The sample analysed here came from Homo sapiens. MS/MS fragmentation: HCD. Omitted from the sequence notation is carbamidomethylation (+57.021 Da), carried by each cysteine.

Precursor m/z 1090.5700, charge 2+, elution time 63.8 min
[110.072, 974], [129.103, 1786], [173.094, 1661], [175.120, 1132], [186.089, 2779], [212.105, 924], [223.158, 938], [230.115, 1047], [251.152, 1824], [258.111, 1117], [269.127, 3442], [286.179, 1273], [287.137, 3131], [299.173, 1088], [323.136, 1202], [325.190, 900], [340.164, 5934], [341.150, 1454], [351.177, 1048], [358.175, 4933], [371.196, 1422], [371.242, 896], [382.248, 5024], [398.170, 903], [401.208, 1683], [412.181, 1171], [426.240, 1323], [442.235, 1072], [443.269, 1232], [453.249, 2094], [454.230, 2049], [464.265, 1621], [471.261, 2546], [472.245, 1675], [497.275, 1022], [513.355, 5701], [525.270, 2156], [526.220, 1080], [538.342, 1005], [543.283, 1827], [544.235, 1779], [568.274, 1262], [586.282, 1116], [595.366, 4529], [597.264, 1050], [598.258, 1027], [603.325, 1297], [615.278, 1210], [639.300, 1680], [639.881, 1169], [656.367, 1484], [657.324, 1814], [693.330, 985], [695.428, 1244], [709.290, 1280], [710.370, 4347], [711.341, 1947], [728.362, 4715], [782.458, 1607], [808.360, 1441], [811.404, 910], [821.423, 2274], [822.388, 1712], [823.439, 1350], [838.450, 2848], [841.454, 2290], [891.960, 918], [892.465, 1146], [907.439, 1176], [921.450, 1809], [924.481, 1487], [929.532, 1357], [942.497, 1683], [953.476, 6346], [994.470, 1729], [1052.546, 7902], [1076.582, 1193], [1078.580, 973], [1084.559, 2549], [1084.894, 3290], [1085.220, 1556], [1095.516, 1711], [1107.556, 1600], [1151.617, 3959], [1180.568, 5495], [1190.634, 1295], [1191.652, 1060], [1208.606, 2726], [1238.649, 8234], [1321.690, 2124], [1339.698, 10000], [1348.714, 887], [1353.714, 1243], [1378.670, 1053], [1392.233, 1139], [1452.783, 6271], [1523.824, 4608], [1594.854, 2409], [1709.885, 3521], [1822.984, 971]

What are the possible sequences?
GQTAIDAALTSVVDQDGGVHIL
Reliability: confident
Alternatives: none in contention

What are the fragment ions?
110.072: imm(H) | 173.094: TA internal | 186.089: b2 | 212.105: QT-H2O internal | 223.158: HI-CO internal | 230.115: QT internal | 251.152: HI internal | 258.111: DAA internal | 269.127: b3-H2O | 286.179: TAI internal | 287.137: b3 | 340.164: b4-H2O | 341.150: b4-NH3 | 358.175: b4 | 371.196: AIDA internal | 382.248: y3 | 401.208: TAID internal | 442.235: VVDQ internal | 453.249: b5-H2O | 454.230: b5-NH3 | 471.261: b5 | 538.342: y5 | 568.274: b6-H2O | 586.282: b6 | 595.366: y6 | 657.324: b7 | 711.341: b8-NH3 | 728.362: b8 | 821.423: y8-NH3 | 823.439: b9-H2O | 838.450: y8 | 841.454: b9 | 924.481: b10-H2O | 942.497: b10 | 953.476: y9 | 1052.546: y10 | 1151.617: y11 | 1238.649: y12 | 1321.690: y13-H2O | 1339.698: y13 | 1452.783: y14 | 1523.824: y15 | 1594.854: y16 | 1709.885: y17 | 1822.984: y18

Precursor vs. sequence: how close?
Theoretical m/z = 1090.5633, thus error = +6.1 ppm.

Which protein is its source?
Nuclear pore membrane glycoprotein 210 (NUP210, Q8TEM1), residues 417 to 438.